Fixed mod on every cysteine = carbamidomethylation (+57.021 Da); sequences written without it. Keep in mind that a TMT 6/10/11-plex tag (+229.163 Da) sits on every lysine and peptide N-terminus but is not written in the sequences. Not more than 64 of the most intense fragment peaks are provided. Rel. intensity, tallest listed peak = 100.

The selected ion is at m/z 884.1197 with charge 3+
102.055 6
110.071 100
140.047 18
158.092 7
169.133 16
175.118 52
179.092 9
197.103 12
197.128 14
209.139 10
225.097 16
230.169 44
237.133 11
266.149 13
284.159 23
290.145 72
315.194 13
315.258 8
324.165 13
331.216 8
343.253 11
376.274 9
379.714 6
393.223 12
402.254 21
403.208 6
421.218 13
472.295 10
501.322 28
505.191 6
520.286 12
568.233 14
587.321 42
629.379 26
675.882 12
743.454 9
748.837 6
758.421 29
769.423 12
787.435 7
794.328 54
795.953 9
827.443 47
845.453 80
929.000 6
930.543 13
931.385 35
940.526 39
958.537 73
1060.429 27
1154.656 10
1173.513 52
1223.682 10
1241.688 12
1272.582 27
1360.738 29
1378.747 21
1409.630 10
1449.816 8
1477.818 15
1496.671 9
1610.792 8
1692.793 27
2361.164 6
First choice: TAVQESIPVSHVIEHPEYDDR [probable, 90%]
PTMs: only the fixed ones; Theoretical neutral mass: 2649.3237 Da; Intensity explained: 87%; Backbone bonds with an ion: 17 of 20; Protein: Peptidase S1 domain-containing protein (NEMVEDRAFT_v1g124772, A7SNF5); Position in protein: 81-101; Species: Nematostella vectensis; Residues the ladder does not order: P8-V9, P16-E17, Y18-D19
Interpreted peaks: E immonium 102.055, H immonium 110.071, y1-NH3 158.092, PV-CO internal 169.133, y1 175.118, SH-CO internal 197.103, PV internal 197.128, HV-CO internal 209.139, SH internal 225.097, whole tag 230.169, HV internal 237.133, PVS-H2O internal 266.149, PVS internal 284.159, y2 290.145, VSH internal 324.165, b1 331.216, b2 402.254, PVSH internal 421.218, b3 501.322, PEYD internal 505.191, PVSHV internal 520.286, y4 568.233, b4 629.379, y12++ 748.837, b5 758.421, b13-NH3++ 787.435, y6 794.328, b13++ 795.953, b6-H2O 827.443, b6 845.453, b15++ 929.000, a7 930.543, y7 931.385, b7-H2O 940.526, b7 958.537, y8 1060.429, b9 1154.656, y9 1173.513, b10-H2O 1223.682, b10 1241.688, y10 1272.582, b11-H2O 1360.738, b11 1378.747, y11 1409.630, a12 1449.816, b12 1477.818, y12 1496.671, y14 1692.793, b19 2361.164

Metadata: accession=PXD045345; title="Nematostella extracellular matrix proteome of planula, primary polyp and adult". Taxonomy: Nematostella vectensis. Conditions of this sample: material: decellularized mesoglea (extracellular matrix). Proteins were cut into peptides with trypsin. Analysis was carried out on Q Exactive.